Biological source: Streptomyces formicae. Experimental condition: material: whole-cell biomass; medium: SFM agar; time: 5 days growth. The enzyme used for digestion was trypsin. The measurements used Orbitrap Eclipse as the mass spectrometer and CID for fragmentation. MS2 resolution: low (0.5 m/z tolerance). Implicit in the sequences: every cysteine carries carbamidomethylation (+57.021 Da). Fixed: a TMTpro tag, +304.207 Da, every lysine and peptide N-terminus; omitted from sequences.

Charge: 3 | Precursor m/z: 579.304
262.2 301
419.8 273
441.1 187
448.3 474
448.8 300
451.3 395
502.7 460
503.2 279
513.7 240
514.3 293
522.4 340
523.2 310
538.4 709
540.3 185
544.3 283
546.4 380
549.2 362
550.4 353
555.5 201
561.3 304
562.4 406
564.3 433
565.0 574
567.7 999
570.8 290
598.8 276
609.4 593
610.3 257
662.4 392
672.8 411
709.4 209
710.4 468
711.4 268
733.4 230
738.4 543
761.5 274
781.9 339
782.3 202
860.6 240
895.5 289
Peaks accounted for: 262.2 y(2), 522.4 y(4), 609.4 y(5), 710.4 y(6), 546.4 b(3), 709.4 b(4), 419.8 b(5)(2+), 895.5 b(6), 448.3 b(6)(2+), 513.7 b(7)(2+), 564.3 b(8)(2+), 781.9 b(12)(2+), 555.5 b(8)-H2O(2+), 598.8 b(9)-H2O(2+), 610.3 y(5) iso1, 711.4 y(6) iso1
Match: VAAYEGMTSFLSR (confidence 99%)
Share of listed intensity explained: 37%
Source protein: Putative cytochrome P450 hydroxylase (KY5_3091c, A0A291Q8T4)
Protein positions: 193-205
Stretches of unproven order: V1-A3, F10-L11